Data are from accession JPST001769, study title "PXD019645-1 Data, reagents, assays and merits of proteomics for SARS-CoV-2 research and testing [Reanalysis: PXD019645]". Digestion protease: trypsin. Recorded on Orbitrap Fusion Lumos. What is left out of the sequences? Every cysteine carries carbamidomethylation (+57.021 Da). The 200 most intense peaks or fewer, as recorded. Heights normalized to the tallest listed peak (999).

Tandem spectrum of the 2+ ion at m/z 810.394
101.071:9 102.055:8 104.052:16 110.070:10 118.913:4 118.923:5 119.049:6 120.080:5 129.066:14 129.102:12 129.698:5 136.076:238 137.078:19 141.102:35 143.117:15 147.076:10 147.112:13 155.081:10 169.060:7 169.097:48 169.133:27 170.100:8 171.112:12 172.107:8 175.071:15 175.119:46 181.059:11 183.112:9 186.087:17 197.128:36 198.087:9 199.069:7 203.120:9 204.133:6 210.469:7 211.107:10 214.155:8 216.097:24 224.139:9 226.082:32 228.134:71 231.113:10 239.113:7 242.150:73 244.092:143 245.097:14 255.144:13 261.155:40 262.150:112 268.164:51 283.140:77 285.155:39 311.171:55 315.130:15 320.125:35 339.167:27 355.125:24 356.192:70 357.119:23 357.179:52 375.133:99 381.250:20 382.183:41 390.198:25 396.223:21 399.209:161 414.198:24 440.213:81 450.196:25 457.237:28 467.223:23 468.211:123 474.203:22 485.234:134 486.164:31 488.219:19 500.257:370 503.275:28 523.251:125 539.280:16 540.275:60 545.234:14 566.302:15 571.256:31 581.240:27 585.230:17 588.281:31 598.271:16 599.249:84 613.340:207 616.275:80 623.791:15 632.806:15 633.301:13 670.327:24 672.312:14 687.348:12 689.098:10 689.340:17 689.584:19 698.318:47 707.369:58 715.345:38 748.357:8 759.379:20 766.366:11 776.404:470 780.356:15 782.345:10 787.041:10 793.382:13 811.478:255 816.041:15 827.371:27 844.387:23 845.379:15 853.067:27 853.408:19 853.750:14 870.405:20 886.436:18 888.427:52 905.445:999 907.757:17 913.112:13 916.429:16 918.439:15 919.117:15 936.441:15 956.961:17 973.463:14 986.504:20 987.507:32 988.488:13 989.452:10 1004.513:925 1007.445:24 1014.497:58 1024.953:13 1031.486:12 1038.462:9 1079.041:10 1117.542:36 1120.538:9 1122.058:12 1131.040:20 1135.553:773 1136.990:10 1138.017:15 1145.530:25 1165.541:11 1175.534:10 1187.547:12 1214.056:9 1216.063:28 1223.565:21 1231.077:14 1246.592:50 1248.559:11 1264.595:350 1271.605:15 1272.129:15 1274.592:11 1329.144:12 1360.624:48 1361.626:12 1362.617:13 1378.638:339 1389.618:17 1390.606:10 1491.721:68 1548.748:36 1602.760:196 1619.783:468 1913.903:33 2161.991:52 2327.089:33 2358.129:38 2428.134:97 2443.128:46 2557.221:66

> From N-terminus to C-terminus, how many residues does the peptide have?
14 residues long.

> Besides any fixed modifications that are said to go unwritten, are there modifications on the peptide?
No, none.

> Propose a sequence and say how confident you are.
AGLNEMVEYITHSR 0.99

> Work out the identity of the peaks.
101.07 (a2); 102.06 (E immonium); 104.05 (M immonium); 110.07 (H immonium); 129.07 (b2); 136.08 (Y immonium); 137.08 (Y immonium M+1); 143.12 (int(GL-28)); 171.11 (int(GL)); 175.12 (y1); 203.12 (int(MV-28)); 214.16 (a3); 216.10 (int(NE-28)); 224.14 (b3-18); 226.08 (int(NE-18)); 228.13 (int(LN)); 231.11 (int(MV)); 239.11 (int(TH)); 242.15 (b3); 244.09 (int(NE)); 245.10 (int(NE) M+1); 262.15 (y2); 285.16 (int(GLN)); 339.17 (b4-17); 356.19 (b4); 357.18 (int(LNE)); 375.13 (int(NEM)); 382.18 (y3-17); 399.21 (y3); 414.20 (int(GLNE)); 457.24 (a5); 467.22 (b5-18); 468.21 (b5-17); 474.20 (int(NEMV)); 485.23 (b5); 488.22 (int(LNEM)); 500.26 (y4); 588.28 (a6); 599.25 (b6-17); 613.34 (y5); 616.28 (b6); 623.79 (y10-18^2+); 632.81 (y10^2+); 687.35 (a7); 698.32 (b7-17); 715.35 (b7); 759.38 (y6-17); 766.37 (y13-17^2+); 776.40 (y6); 844.39 (b8); 888.43 (y7-17); 905.45 (y7); 986.50 (y8-18); 1004.51 (y8); 1007.45 (b9); 1117.54 (y9-18); 1120.54 (b10); 1135.55 (y9); 1246.59 (y10-18); 1264.60 (y10); 1360.62 (y11-18); 1361.63 (y11-18 M+1); 1378.64 (y11); 1491.72 (y12); 1548.75 (y13); 1619.78 (precursor)

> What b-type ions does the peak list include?
b2, b3, b4, b5, b6, b7, b8, b9 and b10.

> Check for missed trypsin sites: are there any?
There are none.